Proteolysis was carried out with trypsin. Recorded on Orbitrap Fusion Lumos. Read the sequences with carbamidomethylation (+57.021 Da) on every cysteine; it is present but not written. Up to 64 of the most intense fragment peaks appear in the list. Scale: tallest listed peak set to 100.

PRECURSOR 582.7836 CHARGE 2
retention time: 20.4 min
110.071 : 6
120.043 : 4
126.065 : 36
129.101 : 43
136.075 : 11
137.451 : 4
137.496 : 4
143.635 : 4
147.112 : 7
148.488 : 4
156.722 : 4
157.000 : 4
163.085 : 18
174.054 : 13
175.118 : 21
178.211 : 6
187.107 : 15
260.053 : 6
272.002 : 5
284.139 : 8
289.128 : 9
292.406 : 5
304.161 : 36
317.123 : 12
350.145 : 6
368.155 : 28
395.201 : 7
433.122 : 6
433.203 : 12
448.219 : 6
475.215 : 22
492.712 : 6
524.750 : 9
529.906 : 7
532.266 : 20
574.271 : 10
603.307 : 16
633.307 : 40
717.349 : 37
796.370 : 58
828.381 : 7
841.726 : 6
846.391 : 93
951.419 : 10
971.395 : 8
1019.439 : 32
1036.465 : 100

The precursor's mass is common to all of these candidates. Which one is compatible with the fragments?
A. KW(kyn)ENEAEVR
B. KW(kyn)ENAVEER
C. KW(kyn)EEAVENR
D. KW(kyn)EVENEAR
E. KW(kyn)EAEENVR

It is B, KW(kyn)ENAVEER. Matched b and y ions stand at 6 for A, 9 for B, 5 for C, 5 for D and 5 for E.

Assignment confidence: 90%
Identified fragments: {"y1": 175.118, "y2": 304.161, "y3": 433.203, "b3": 448.219, "y4": 532.266, "precursor-NH3++": 574.271, "y5": 603.307, "y6": 717.349, "y7-H2O": 828.381, "y7": 846.391, "y8-NH3": 1019.439, "y8": 1036.465}